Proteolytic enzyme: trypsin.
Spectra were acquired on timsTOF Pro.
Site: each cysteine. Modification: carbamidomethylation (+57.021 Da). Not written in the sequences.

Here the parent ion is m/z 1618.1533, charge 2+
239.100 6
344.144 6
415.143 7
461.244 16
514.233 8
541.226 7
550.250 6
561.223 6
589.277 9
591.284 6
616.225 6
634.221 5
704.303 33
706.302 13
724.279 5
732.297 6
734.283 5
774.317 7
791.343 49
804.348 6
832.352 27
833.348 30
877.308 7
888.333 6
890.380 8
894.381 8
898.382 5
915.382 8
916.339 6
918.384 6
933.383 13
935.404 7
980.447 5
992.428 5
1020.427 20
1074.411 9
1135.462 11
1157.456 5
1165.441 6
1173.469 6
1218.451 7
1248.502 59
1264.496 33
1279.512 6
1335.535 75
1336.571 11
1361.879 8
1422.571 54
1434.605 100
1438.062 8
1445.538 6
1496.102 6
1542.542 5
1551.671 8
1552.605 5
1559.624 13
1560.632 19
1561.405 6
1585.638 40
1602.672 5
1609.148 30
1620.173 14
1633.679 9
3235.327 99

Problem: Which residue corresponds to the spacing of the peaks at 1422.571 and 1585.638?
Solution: It works out to 163.067, which fits tyrosine (Y) (residue mass 163.063).

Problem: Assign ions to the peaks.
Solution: y3-NH3 = 344.144; b4 = 541.226; y5 = 589.277; b5 = 704.303; y7-NH3 = 774.317; y7 = 791.343; b6 = 832.352; b7-H2O = 915.382; b7 = 933.383; b8 = 1020.427; b9 = 1135.462; y11 = 1248.502; b10 = 1264.496; b11 = 1335.535; y13 = 1422.571; b12 = 1434.605; y14 = 1585.638; parent-H2O^2 = 1609.148; b14-NH3 = 1633.679

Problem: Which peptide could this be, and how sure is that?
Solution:
#1 VYDYYQTSDEAVSEYSSPCAESDEVNEV 99%

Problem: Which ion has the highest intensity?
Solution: The peak at m/z 1434.605 is the ion b12, which here means the first 12 residues (VYDYYQTSDEAV), charge 1+.